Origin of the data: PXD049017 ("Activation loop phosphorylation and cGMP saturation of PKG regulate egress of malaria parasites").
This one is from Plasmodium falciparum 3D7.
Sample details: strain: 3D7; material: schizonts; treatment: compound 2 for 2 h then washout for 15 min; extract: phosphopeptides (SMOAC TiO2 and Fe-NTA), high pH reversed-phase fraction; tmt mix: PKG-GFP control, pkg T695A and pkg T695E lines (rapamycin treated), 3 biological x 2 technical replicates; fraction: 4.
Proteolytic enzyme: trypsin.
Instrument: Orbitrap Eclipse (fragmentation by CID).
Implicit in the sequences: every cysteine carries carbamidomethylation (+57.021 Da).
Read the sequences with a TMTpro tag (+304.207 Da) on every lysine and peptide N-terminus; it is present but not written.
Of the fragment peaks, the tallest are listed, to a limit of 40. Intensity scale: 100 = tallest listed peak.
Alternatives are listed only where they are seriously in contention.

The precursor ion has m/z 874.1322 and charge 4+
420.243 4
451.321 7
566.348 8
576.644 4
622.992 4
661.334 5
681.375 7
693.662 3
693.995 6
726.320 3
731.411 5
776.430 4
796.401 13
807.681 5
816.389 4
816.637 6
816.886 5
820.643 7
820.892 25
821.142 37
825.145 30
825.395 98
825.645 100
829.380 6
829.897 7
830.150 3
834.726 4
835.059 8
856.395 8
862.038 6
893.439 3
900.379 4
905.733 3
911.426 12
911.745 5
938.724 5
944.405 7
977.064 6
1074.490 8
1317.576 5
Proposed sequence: DMNINHKHES(+79.97)S(+79.97)DNEYDDDDK (98%)
Mods: phosphorylation on S10 and phosphorylation on S11
Molecular formula: C120[13C]21H218N32[15N]6O58P2S
Error: -0.1 ppm
Bonds covered: 10 of 19
Order not fixed by the main ion series: M2-K7, H8-E9, S10-D12, N13-E14
Fragment ions:
420.243 4 b1
451.321 7 y1
566.348 8 y2
576.644 4 b9³⁺
622.992 4 unknown
661.334 5 unknown
681.375 7 y3
693.662 3 unknown
693.995 6 unknown
726.320 3 b12³⁺
731.411 5 b7²⁺
776.430 4 unknown
796.401 13 y4
807.681 5 unknown
816.389 4 unknown
816.637 6 unknown
816.886 5 unknown
820.643 7 unknown
820.892 25 unknown
821.142 37 unknown
825.145 30 unknown
825.395 98 unknown
825.645 100 unknown
829.380 6 unknown
829.897 7 unknown
830.150 3 unknown
834.726 4 unknown
835.059 8 unknown
856.395 8 unknown
862.038 6 unknown
893.439 3 unknown
900.379 4 unknown
905.733 3 unknown
911.426 12 y5
911.745 5 unknown
938.724 5 unknown
944.405 7 unknown
977.064 6 unknown
1074.490 8 y6
1317.576 5 y8